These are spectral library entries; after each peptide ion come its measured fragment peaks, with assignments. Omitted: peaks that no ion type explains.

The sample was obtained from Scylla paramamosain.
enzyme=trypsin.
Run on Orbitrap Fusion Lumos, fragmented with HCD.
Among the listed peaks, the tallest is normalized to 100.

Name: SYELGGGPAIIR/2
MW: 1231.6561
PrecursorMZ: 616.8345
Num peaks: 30
102.055 3 imm. E
136.076 13 imm. Y
158.092 2 y1-17
169.097 2 PA internal
175.119 14 y1
212.103 1 GGP internal
223.108 100 a2
226.119 2 GPA internal
251.103 31 b2
265.118 2 YE-28 internal
271.176 2 y2-17
282.181 3 PAI internal
283.140 3 GGPA internal
288.203 7 y2
293.113 4 YE internal
362.135 1 b3-18
380.145 8 b3
384.260 2 y3-17
401.287 3 y3
472.324 2 y4
552.350 2 y5-17
569.377 9 y5
609.372 2 y6-17
626.398 7 y6
683.419 19 y7
723.414 3 y8-17
740.440 83 y8
853.524 41 y9
964.557 5 y10-18
982.567 22 y10
How sure: 0.99

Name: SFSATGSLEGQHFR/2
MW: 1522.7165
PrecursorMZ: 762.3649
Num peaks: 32
110.071 17 imm. H
120.081 21 imm. F
131.081 10 SA-28 internal
158.092 5 y1-17
159.076 11 SA internal
173.092 4 AT internal
175.119 21 y1
207.113 100 a2
217.097 6 b2-18
228.098 5 TGS-18 internal
235.108 31 b2
242.113 5 SAT-18 internal
246.108 4 TGS internal
257.139 4 HF-28 internal
260.124 5 SAT internal
285.134 7 HF internal
304.129 34 b3-18
305.160 4 y2-17
322.139 12 b3
322.187 12 y2
375.166 5 b4-18
442.219 15 y3-17
459.246 10 y3
627.298 7 y5-17
644.325 34 y5
773.368 22 y6
886.451 11 y7
973.484 11 y8
1030.505 24 y9
1131.554 14 y10
1202.589 4 y11
1289.621 6 y12
How sure: 0.99